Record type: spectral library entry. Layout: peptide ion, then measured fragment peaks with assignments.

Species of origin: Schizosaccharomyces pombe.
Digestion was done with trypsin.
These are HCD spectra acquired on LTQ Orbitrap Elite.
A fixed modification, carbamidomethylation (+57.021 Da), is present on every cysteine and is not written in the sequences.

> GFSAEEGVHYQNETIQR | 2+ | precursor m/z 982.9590
175.12|22 y1
303.18|9 y2
345.15|12 b4-H2O
416.26|8 y3
492.20|10 b5
517.31|20 y4
594.79|19 y9++
621.24|13 b6
672.84|24 y11++
678.27|14 b7
728.34|9 y12-H2O++
737.36|27 y12++
759.32|12 b8-H2O
760.39|17 y6
777.34|31 b8
837.38|10 y14++
837.89|17 y14++ isotope
880.91|48 y15++
881.90|14
884.90|13
886.39|9
888.45|40 y7
893.90|14
914.40|52 b9
960.92|9
973.95|63 precursor-H2O++
974.45|99 precursor-NH3++
1051.51|61 y8
1077.46|27 b10
1188.57|100 y9
1190.56|12
1205.49|9
1206.50|9
1287.62|14
1344.66|35 y11
1345.64|15
1448.58|14
1473.71|18 y12
1474.70|20
1790.74|15
Match probability: 0.99